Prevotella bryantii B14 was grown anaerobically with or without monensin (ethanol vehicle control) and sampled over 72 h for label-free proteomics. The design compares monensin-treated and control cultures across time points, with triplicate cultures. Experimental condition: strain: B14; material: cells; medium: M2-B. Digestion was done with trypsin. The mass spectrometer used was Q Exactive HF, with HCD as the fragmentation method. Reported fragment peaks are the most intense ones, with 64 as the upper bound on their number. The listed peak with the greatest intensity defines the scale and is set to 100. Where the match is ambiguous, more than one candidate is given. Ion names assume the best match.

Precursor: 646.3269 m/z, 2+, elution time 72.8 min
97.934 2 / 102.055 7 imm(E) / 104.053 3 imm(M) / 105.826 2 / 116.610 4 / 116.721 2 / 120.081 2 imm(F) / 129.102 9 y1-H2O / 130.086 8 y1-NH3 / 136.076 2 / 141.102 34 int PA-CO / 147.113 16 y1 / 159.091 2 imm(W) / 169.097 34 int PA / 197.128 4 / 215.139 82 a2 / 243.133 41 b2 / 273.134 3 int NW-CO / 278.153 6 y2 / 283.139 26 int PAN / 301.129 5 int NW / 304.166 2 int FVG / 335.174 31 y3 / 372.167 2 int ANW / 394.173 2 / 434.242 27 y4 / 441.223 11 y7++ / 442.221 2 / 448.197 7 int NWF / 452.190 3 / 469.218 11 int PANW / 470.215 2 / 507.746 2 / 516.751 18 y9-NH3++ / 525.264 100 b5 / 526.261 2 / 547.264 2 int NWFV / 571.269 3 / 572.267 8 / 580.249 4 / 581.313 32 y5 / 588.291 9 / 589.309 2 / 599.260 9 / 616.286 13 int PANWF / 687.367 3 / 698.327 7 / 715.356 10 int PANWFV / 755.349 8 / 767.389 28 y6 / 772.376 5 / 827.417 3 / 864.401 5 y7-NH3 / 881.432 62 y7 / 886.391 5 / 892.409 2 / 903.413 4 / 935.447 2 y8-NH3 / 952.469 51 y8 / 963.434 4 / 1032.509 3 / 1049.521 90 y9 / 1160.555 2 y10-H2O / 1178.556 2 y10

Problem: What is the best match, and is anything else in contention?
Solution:
1) IEPANWFVGMK (confidence 0.99)

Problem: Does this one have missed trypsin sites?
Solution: Missed sites: 0.

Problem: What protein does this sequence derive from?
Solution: Putative glycosyl hydrolase, family 13 (PBR_0338, D8DXY9), residues 25 to 35.